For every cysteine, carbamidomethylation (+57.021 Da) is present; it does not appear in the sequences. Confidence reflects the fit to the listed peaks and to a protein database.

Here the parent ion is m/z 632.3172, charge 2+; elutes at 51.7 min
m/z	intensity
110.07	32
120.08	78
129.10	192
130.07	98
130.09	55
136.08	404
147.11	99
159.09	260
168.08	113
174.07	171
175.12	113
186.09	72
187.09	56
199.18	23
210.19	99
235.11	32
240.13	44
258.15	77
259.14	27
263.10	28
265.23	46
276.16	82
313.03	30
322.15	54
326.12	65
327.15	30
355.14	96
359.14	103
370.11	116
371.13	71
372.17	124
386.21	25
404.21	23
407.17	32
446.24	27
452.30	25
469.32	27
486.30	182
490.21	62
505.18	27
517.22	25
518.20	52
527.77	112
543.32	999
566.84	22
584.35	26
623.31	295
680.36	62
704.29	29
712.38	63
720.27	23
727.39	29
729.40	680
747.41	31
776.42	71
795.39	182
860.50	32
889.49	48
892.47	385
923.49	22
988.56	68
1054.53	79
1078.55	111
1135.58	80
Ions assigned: 175.12 is y1+, 486.30 is y4+, 543.32 is y5+, 729.40 is y6+, 892.47 is y7+, 1078.55 is y8+, 1135.58 is y9+, 186.09 is b2+, 372.17 is b3+, 259.14 is y2-NH3+, 712.38 is y6-NH3+, 168.08 is b2-H2O+, 355.14 is b3-NH3+, 517.22 is b4-H2O+, 518.20 is b4-NH3+, 704.29 is b5-NH3+, 623.31 is precursor-H2O++, 136.08 is immonium Y, 159.09 is immonium W
Assignment: QGWYWGPITR, probability 0.99
PTMs: none | Monoisotopic mass: 1262.6196 Da | Error: +0.2 ppm | Bond coverage: 7 of 9 | Protein match: Suppressor of cytokine signaling 6 (SOCS6, O14544) | Species: Homo sapiens | Neutral mass: 1262.620 Da | Stretches of unproven order: P7-T9

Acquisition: Organism: Homo sapiens. Peptides were generated by digestion with trypsin. These are HCD spectra.